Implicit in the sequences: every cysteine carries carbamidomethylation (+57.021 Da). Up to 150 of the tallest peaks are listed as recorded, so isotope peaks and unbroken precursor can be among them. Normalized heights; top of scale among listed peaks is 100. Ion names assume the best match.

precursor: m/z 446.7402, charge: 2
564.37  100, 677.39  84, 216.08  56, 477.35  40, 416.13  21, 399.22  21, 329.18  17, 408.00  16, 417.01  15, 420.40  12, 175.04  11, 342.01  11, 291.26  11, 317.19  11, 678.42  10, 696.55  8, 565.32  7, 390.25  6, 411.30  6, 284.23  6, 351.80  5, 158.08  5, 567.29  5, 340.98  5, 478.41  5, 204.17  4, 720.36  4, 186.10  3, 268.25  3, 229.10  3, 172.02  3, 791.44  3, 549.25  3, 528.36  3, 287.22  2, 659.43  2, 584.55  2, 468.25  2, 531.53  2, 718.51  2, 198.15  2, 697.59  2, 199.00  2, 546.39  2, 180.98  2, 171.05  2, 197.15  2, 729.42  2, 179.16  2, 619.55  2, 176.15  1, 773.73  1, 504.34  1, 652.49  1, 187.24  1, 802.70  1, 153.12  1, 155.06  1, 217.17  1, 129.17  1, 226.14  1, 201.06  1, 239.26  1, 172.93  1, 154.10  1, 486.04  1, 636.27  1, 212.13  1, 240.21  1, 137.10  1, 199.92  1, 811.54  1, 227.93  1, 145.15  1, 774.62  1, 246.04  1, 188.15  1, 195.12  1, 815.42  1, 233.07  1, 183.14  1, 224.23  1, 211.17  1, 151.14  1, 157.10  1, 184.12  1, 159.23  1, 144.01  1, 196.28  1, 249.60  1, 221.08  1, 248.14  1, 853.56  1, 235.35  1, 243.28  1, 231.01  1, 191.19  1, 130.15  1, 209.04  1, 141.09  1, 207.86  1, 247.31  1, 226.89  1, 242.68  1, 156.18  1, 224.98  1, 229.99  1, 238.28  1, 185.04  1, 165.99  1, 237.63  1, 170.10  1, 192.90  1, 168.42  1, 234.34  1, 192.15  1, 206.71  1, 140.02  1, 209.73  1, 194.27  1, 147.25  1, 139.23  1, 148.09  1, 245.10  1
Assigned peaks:
- 186.10: y2-H2O+
- 198.15: b2-H2O+
- 204.17: y2+
- 216.08: b2+
- 291.26: y3+
- 329.18: b3+
- 390.25: y4+
- 399.22: b4-NH3+
- 416.13: b4+
- 477.35: y5+
- 478.41: y5+ iso1
- 564.37: y6+
- 565.32: y6+ iso1
- 659.43: y7-H2O+
- 677.39: y7+
- 678.42: y7+ iso1
- 791.44: y8+
Top candidate: TNISSVSGK
ID confidence: high
Theoretical neutral mass: 891.4662 Da; Precursor error: -0.4 ppm; Matched intensity: 66%; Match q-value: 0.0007; Protein match: GTP pyrophosphokinase (relA, O54408); Taxon: Bacillus subtilis; Measured neutral mass: 891.466 Da

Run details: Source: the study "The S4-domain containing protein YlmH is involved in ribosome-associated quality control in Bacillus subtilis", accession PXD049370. The biological source of the sample is Bacillus subtilis subsp. subtilis str. 168. Experimental condition: strain: 168; material: cells; medium: LB; extract: anti-FLAG affinity pull-down, in-gel tryptic digest. Proteolysis: trypsin. MS/MS acquired on Q Exactive Plus. The fragment scans are low resolution (about ±0.5 m/z).